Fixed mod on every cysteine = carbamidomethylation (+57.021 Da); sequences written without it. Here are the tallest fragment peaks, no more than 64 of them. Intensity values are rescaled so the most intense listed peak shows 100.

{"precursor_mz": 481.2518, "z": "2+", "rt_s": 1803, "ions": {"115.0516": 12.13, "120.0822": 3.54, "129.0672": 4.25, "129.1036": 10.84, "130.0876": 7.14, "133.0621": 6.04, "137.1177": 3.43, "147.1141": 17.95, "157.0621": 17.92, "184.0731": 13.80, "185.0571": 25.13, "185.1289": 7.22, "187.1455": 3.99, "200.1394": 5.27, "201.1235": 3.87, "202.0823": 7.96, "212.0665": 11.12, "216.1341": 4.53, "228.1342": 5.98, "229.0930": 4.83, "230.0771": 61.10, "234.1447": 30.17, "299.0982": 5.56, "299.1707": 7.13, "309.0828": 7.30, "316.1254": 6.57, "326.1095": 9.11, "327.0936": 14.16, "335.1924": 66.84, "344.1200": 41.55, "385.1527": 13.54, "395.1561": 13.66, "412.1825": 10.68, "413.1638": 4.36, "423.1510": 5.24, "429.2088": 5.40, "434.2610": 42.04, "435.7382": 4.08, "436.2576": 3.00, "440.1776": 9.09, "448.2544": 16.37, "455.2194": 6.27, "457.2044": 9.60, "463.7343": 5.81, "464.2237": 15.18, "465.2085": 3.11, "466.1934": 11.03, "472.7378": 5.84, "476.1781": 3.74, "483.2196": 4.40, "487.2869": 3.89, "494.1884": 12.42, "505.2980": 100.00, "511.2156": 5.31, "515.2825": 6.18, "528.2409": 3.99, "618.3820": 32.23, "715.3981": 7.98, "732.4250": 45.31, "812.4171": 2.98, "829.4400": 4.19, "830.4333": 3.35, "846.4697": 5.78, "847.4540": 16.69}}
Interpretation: NN[+0.9840]NLAVTSK
Certainty: 55%
Other possibilities: N[+0.9840]NNLAVTSK 40%
Too few site-determining ions to place the modification firmly.
Protein: V-type proton ATPase subunit C 1 (ATP6V1C1, P21283) | Residues: 29-37 | Organism: Homo sapiens
Peak assignments for the leading candidate: 147.11 -> y1; 234.14 -> y2; 335.19 -> y3; 434.26 -> y4; 505.30 -> y5; 618.38 -> y6; 732.43 -> y7; 847.45 -> y8; 230.08 -> b2; 344.12 -> b3; 457.20 -> b4; 528.24 -> b5; 129.10 -> y1-H2O; 130.09 -> y1-NH3; 216.13 -> y2-H2O; 487.29 -> y5-H2O; 715.40 -> y7-NH3; 829.44 -> y8-H2O; 830.43 -> y8-NH3; 212.07 -> b2-H2O; 326.11 -> b3-H2O; 327.09 -> b3-NH3; 440.18 -> b4-NH3; 511.22 -> b5-NH3; 202.08 -> a2; 316.13 -> a3; 429.21 -> a4; 472.74 -> precursor-NH3++; 185.13 -> int(LA); 200.14 -> int(NL-CO); 201.12 -> int(VT); 228.13 -> int(NL); 299.17 -> int(NLA)

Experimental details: The sample derives from Homo sapiens. The sample: material: cells; strain: 143B.TK- and its rho0 derivative (mixed); method: SILAC labelling, Q Exactive; silac mix: rho0 cells versus parental 143B.TK- cells. Peptides were produced with trypsin as the protease. Fragmentation was done with HCD.